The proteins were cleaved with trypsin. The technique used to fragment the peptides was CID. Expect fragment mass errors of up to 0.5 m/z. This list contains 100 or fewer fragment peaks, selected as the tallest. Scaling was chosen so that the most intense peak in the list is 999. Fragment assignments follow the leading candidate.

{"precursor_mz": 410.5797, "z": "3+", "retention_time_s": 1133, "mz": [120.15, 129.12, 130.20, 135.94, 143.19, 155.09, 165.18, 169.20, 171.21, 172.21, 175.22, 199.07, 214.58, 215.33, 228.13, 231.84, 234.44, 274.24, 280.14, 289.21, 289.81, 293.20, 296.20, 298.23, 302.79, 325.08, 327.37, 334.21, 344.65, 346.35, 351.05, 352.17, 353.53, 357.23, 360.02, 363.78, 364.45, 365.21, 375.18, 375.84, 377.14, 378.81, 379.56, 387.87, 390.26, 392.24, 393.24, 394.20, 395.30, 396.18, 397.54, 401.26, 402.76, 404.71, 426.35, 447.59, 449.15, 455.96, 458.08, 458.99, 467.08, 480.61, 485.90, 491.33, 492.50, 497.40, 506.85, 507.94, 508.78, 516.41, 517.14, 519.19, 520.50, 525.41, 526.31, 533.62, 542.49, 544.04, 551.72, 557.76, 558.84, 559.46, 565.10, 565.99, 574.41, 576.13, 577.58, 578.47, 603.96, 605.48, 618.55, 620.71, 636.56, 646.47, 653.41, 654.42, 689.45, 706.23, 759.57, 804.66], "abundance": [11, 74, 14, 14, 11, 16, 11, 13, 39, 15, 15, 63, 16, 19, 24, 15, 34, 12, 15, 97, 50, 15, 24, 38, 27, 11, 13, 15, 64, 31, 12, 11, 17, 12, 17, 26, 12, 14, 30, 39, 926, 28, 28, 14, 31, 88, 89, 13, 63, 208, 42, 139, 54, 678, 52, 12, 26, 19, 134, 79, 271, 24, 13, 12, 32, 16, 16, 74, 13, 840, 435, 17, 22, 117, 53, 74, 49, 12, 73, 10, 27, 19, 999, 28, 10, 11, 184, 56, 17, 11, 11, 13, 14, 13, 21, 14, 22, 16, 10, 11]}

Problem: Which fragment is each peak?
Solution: y5 (577.58) | y5++ (289.21) | y8++ (467.08) | y9++ (516.41) | y10++ (565.10) | y10+++ (377.14) | b2 (199.07) | b3 (298.23) | b4 (426.35) | b5 (525.41) | b6 (653.41) | b7++ (375.84) | b10++ (542.49) | a2 (171.21) | b5 M+1 (526.31) | y5 M+1 (578.47)

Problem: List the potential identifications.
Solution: TPVQVKPGIYK
Confidence: confident, 99%
Close rivals: none

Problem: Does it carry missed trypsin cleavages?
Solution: Zero missed sites.

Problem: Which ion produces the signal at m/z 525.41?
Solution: You are looking at b5 at m/z 525.41, which corresponds to the first 5 residues (TPVQV), charge 1+.